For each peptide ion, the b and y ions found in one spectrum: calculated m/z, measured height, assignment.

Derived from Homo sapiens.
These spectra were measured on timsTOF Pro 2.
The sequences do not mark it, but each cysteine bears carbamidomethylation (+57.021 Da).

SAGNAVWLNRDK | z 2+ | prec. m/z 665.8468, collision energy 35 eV
216.098,50 (b3)
330.141,50 (b4)
401.178,72 (b5)
500.246,52 (b6)
532.284,49 (y4)
645.368,100 (y5)
686.326,36 (b7)
799.410,22 (b8)
831.447,34 (y6)
930.516,57 (y7)
1001.553,38 (y8)
1115.596,28 (y9)
1172.617,32 (y10)
1184.581,8 (b11)

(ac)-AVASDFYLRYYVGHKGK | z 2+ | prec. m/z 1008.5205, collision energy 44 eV
284.160,75 (b3)
526.310,65 (y5)
796.351,76 (b7)
951.505,78 (y8)
1107.606,89 (y9)
1684.812,100 (b14)

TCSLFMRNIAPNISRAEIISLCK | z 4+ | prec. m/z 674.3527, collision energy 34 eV
262.086,48 (b2)
307.143,100 (y2)
349.118,57 (b3)
420.228,16 (y3)
448.710,62 (b7++)
462.202,54 (b4)
505.731,51 (b8++)
507.260,43 (y4)
562.273,37 (b9++)
588.824,49 (y10++)
597.792,35 (b10++)
620.344,44 (y5)
645.366,61 (y11++)
702.387,46 (y12++)
733.428,36 (y6)
750.914,62 (y13++)
786.432,62 (y14++)
862.470,35 (y7)
933.507,47 (y8)
1010.455,63 (b8)
1038.030,32 (b18++)
1194.576,44 (b10)

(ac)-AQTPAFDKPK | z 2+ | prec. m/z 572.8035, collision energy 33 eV
242.114,15 (b2)
244.166,8 (y2)
343.161,24 (b3)
372.261,17 (y3)
440.214,5 (b4)
487.287,8 (y4)
511.251,4 (b5)
634.356,20 (y5)
658.320,6 (b6)
705.393,13 (y6)
802.446,100 (y7)
901.441,4 (b8)
903.493,3 (y8)
1031.552,6 (y9)

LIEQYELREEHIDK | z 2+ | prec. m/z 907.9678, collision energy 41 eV
262.140,72 (y2)
375.224,78 (y3)
484.277,84 (b4)
647.340,100 (b5)
770.368,48 (y6)
776.383,47 (b6)
1039.553,17 (y8)
1045.568,42 (b8)
1168.596,72 (y9)
1174.610,57 (b9)
1440.712,42 (b11)

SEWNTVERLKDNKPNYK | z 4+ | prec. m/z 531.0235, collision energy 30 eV
217.082,59 (b2)
310.176,44 (y2)
382.208,67 (y6++)
403.161,24 (b3)
424.219,31 (y3)
521.272,100 (y4)
638.362,36 (y10++)
649.367,32 (y5)
679.839,58 (b11++)
702.883,33 (y11++)
752.418,55 (y12++)
763.410,20 (y6)
802.941,55 (y13++)
859.963,95 (y14++)
878.437,24 (y7)
1006.532,29 (y8)
1119.616,22 (y9)

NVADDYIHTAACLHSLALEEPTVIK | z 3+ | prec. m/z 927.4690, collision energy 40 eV
260.197,66 (y2)
285.156,71 (b3)
359.265,88 (y3)
400.183,76 (b4)
515.210,49 (b5)
678.273,64 (b6)
686.408,84 (y6)
791.357,64 (b7)
791.359,88 (b14++)
805.435,43 (y14++)
815.451,8 (y7)
834.875,61 (b15++)
840.953,58 (y15++)
926.936,76 (b17++)
926.995,100 (y17++)
995.525,44 (y18++)
999.572,38 (y9)
1052.067,49 (y19++)
1112.656,21 (y10)
1133.599,88 (y20++)
1211.571,50 (b22++)
1248.626,97 (y22++)
1261.105,57 (b23++)
1284.144,59 (y23++)
1317.647,44 (b24++)

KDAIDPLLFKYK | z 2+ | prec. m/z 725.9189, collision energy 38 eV
244.129,60 (b2)
310.176,49 (y2)
315.166,65 (b3)
428.250,71 (b4)
438.271,23 (y3)
543.277,72 (b5)
585.340,34 (y4)
698.424,43 (y5)
753.414,42 (b7)
811.508,39 (y6)
866.498,100 (b8)
908.560,87 (y7)
1013.567,55 (b9)
1023.587,42 (y8)
1136.671,33 (y9)
1141.662,27 (b10)
1322.735,31 (y11)

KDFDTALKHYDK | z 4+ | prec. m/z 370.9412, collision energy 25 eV
262.140,58 (y2)
345.682,53 (y5++)
391.198,68 (b3)
425.203,79 (y3)
437.743,89 (y7++)
506.225,47 (b4)
545.780,100 (y9++)
562.262,66 (y4)
667.822,76 (b11++)
690.357,63 (y5)
803.441,8 (y6)
919.488,49 (b8)

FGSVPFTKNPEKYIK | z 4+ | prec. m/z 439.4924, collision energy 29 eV
391.198,45 (b4)
423.260,64 (y3)
510.298,49 (y8++)
551.355,50 (y4)
560.822,71 (y9++)
634.356,12 (y10++)
680.398,47 (y5)
682.882,29 (y11++)
732.417,24 (y12++)
777.451,86 (y6)
891.493,29 (y7)
1019.588,100 (y8)
1120.636,45 (y9)
1267.704,25 (y10)

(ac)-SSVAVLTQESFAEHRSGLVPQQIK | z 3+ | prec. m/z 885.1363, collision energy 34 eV
387.187,69 (b4)
486.256,68 (b5)
599.340,63 (b6)
613.367,90 (y5)
631.870,98 (y11++)
731.910,100 (y13++)
848.960,99 (y15++)
886.434,92 (b16++)
913.481,76 (y16++)
977.511,64 (y17++)
1028.035,88 (y18++)
1084.577,54 (y19++)
1197.606,91 (b22++)
1528.728,37 (b14)